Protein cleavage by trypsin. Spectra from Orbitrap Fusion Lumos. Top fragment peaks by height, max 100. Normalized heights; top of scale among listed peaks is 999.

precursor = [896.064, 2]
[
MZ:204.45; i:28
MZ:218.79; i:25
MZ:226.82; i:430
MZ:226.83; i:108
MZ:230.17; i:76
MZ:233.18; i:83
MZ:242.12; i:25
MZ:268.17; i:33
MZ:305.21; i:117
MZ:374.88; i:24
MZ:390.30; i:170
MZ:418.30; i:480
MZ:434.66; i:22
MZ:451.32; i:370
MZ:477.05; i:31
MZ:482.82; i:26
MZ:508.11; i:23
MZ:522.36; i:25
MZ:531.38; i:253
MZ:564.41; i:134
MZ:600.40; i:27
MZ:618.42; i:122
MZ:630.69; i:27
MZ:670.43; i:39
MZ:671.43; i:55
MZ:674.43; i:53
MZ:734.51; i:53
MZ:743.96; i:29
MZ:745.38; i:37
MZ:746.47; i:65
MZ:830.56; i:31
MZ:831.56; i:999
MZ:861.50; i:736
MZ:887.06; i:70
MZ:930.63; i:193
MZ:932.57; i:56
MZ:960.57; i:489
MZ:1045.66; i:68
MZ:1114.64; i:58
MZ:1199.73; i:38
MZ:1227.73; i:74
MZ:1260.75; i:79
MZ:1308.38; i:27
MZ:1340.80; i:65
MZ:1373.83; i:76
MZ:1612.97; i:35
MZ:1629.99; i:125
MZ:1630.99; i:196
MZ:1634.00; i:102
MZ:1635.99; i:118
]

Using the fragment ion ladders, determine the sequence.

Precursor m/z 896.064, charge 2+, neutral mass 1790.113 Da.

y series from the C-terminal end, starting value H2O + H+ (19.018):
y1 451.32: +432.30 = K(+304.21)
y2 564.41: +113.09 = L/I
y4 734.51: +170.10 = a gap that could be A + V, or G + L/I
y5 831.56: +97.05 = P
y6 930.63: +99.07 = V
y7 1045.66: +115.03 = D
y9 1260.75: +215.09 = a gap that could be N + T, or Q + S
y10 1373.83: +113.08 = L/I
Difference between MH+ and the last y ion: 417.29 = L/I with the terminal +304.21

b ions in order from the N-terminus, measured from a proton (1.007):
b1 418.30: +417.29 = L/I with the terminal +304.21
b2 531.38: +113.08 = L/I
b3 618.42: +87.04 = S
b4 746.47: +128.05 = Q
b5 861.50: +115.03 = D
b6 960.57: +99.07 = V
b8 1114.64: +154.07 = a gap that could be G + P
b9 1227.73: +113.09 = L/I
b10 1340.80: +113.07 = L/I
Gap from the last b ion to MH+ - H2O: 432.31 = K(+304.21)

From b 1114.64, y 734.51 and the neutral mass: 57.02 = G

[TMTpro]-IISQDVPGLLK[TMTpro] is the matched peptide, and its calculated mass is 1790.116 Da. Telling L from I takes more than these masses.

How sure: 99%
Identified fragments:
y5	831.56
b5	861.50
b6	960.57
b1	418.30
y1	451.32
b2	531.38
y6	930.63
a1	390.30
y2	564.41
b3	618.42
tag ion	305.21
y9	1260.75
y10	1373.83
b9	1227.73
prec-H2O++	887.06
y7	1045.66
b10	1340.80
b4	746.47
b8	1114.64
a6	932.57
y4	734.51
a9	1199.73
internal-PGL	268.17